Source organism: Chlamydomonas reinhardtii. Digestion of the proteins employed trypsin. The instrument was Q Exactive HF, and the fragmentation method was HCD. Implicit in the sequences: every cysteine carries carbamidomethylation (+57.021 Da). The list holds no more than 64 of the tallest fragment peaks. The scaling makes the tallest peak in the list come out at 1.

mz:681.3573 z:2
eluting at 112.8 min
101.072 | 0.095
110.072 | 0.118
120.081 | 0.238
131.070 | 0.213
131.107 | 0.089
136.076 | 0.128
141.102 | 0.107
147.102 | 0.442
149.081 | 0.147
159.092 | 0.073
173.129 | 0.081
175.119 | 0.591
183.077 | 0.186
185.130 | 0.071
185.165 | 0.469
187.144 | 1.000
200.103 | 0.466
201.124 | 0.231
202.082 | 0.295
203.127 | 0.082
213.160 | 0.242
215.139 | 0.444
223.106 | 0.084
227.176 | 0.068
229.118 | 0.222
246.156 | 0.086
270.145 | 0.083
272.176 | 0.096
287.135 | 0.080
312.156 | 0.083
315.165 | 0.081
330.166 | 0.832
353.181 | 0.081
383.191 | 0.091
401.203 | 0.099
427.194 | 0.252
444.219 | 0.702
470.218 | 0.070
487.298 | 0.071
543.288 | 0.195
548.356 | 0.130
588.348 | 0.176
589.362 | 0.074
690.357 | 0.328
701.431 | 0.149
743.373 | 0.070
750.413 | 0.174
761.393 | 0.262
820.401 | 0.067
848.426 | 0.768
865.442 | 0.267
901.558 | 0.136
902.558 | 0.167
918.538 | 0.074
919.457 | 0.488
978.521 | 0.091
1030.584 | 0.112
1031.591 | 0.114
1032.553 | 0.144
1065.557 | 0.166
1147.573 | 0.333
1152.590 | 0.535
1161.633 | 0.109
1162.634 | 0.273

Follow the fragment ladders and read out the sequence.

Precursor at m/z 681.3573 and 2+, hence neutral mass 1360.700 Da.

Series: y; read from: C-terminus; start: water plus a proton (19.018):
y1 175.119: +156.101 = R
y? 444.219: +269.100 = an open gap
y? 543.288: +99.069 = V
y? 690.357: +147.069 = F
y? 761.393: +71.036 = A
y? 848.426: +87.033 = S
y? 919.457: +71.031 = A
y? 1032.553: +113.096 = L/I
y? 1147.573: +115.020 = D
Step from the last y ion to MH+: 214.13 = maybe L/I + T; order not shown

Here is the b series, read from the N-terminus and starting from a proton (1.007):
b2 215.139: +214.132 = maybe L/I + T; order not shown
b3 330.166: +115.027 = D

That gives [214.132 Da]DLASAFV[269.100 Da]R; these steps do not settle the rest. Each L may be isoleucine.

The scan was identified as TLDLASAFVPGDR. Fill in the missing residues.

- TL: calculated 214.132, observed 214.132
- PGD: calculated 269.101, observed 269.100
Peptide mass: 1360.699 Da (calculated).

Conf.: 99%
Identified fragments:
- 120.081: Imm-F
- 175.119: y(1)
- 185.130: LA internal
- 187.144: a(2)
- 201.124: LD-CO internal
- 215.139: b(2)
- 229.118: LD internal
- 312.156: b(3)-H2O
- 330.166: b(3)
- 427.194: y(4)-NH3
- 444.219: y(4)
- 543.288: y(5)
- 690.357: y(6)
- 761.393: y(7)
- 848.426: y(8)
- 919.457: y(9)
- 1032.553: y(10)
- 1147.573: y(11)